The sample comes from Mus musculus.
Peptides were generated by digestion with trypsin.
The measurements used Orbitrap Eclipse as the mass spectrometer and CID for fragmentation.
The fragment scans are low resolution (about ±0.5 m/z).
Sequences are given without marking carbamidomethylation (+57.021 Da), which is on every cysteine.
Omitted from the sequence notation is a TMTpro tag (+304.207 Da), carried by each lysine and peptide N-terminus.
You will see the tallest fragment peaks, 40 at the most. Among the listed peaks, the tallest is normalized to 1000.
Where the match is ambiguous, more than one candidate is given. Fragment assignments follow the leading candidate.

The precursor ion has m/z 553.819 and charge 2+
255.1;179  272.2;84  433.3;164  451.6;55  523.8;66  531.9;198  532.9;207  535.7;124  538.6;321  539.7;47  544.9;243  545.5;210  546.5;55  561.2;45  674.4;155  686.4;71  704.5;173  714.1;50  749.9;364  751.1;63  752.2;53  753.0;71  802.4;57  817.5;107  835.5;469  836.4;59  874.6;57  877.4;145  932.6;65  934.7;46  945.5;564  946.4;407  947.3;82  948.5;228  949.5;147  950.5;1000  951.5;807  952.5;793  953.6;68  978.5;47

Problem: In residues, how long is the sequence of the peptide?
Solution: Residue count: 7.

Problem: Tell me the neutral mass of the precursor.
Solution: Subtract 1.00728 from the m/z and multiply the result by 2: 1105.623 Da.

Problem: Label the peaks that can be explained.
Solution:
  272.2 y2
  561.2 y5
  674.4 y6
  433.3 b1
  704.5 b4
  835.5 b5
  932.6 b6
  255.1 y2-NH3
  686.4 b4-H2O
  817.5 b5-H2O
  544.9 precursor-H2O++
  836.4 b5 iso1

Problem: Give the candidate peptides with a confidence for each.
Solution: QLGTMPR
Estimated probability: 0.99

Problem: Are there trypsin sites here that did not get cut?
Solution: No missed cleavages.

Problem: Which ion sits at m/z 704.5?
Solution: The peak at m/z 704.5 is b4: the first 4 residues (QLGT), charge 1+.

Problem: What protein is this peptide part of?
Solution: Glial fibrillary acidic protein (Gfap, P03995), residues 27 to 33.